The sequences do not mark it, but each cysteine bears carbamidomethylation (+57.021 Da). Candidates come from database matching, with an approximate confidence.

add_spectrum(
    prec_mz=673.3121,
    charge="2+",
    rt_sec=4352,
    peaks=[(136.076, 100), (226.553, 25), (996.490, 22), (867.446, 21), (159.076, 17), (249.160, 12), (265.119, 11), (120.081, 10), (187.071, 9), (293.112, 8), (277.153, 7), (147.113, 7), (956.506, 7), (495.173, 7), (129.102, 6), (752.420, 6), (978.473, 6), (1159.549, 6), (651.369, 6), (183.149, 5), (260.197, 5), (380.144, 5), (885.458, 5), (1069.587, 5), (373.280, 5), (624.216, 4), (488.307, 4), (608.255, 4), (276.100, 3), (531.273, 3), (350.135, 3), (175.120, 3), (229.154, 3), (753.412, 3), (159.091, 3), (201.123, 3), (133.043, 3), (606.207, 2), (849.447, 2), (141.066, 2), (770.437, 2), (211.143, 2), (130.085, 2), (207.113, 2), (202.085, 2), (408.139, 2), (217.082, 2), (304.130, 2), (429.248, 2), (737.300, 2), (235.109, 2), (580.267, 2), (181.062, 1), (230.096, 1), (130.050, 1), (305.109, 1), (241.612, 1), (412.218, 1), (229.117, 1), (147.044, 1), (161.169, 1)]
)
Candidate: DAYEDTYDILK
Probability: 99%
Elemental formula: C60H88N12O23
Calculated monoisotopic mass: 1344.6085 Da
Precursor error: +0.8 ppm
Explained intensity: 66%
Backbone bonds with an ion: 9 of 10
Protein match: TatD family deoxyribonuclease (CBS1_02490, A0ABX5QQJ1)
Location: 138-148
Identified fragments: 129.10 [y1-H2O+] | 130.09 [y1-NH3+] | 136.08 [imm. Y] | 147.11 [y1+] | 159.08 [a2+] | 187.07 [b2+] | 201.12 [internal-DI-CO] | 207.11 [internal-AY-CO] | 217.08 [internal-DT] | 229.12 [internal-DI] | 235.11 [internal-AY] | 260.20 [y2+] | 265.12 [internal-TY] | 293.11 [internal-YE] | 350.14 [b3+] | 373.28 [y3+] | 380.14 [internal-DTY] | 408.14 [internal-YED] | 488.31 [y4+] | 495.17 [internal-DTYD] | 651.37 [y5+] | 752.42 [y6+] | 867.45 [y7+] | 978.47 [y8-H2O+] | 996.49 [y8+] | 1159.55 [y9+]
Further peaks fit a co-eluting peptide: LYLADVEIQGPK (2+, m/z 673.37): 277.15 [b2+] | 429.25 [y4+] | 770.44 [y7+] | 956.51 [y9+] | 1069.59 [y10+]

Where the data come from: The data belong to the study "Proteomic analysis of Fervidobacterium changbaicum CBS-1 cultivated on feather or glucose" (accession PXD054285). This sample is of Fervidobacterium changbaicum origin. The peptides result from digestion with trypsin. Spectra from Orbitrap Exploris 480.